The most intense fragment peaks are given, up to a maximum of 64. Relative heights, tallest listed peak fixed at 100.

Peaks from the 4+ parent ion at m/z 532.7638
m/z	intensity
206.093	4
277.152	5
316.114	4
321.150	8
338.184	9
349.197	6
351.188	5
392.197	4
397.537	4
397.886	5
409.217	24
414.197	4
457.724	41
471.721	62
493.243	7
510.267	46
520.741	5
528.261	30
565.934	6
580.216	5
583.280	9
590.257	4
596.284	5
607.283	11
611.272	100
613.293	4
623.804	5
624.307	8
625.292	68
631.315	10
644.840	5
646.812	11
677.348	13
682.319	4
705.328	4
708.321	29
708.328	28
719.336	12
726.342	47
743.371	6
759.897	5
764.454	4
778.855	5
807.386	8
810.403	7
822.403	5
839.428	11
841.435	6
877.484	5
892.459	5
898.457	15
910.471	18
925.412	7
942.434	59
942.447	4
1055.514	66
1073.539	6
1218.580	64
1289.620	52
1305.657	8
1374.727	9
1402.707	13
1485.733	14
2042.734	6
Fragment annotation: 338.184 is y2, 409.217 is y3, 510.267 is y4, 625.292 is y5, 726.342 is y6, 839.428 is y7, 910.471 is y8, 1073.539 is y9, 351.188 is b2, 611.272 is b4, 708.328 is b5, 942.434 is b7, 471.721 is b7^2+, 1055.514 is b8, 528.261 is b8^2+, 1218.580 is b9, 1289.620 is b10, 1402.707 is b11, 321.150 is y2-17, 392.197 is y3-17, 493.243 is y4-17, 607.283 is y5-18, 822.403 is y7-17, 892.459 is y8-18, 1305.657 is y11-18, 925.412 is b7-17, 1485.733 is b12-18, 743.371 is b12-18^2+, 583.280 is a4
Call: [Carbamidomethyl]-RHEMPPHIYAITDTAYR
Confidence: likely
Close rivals: RH[Carbamidomethyl]EMPPHIYAITDTAYR, unlikely
The site of the modification is ambiguous.

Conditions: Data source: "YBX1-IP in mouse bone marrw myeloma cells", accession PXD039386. The sample is from Mus musculus. The sample: material: bone marrow myeloma cells; treatment: immunoprecipitation with anti-YBX1 antibody; extract: YBX1 immunoprecipitate, in-gel trypsin digest. Protease: trypsin. Instrument: Q Exactive HF (fragmentation by CID).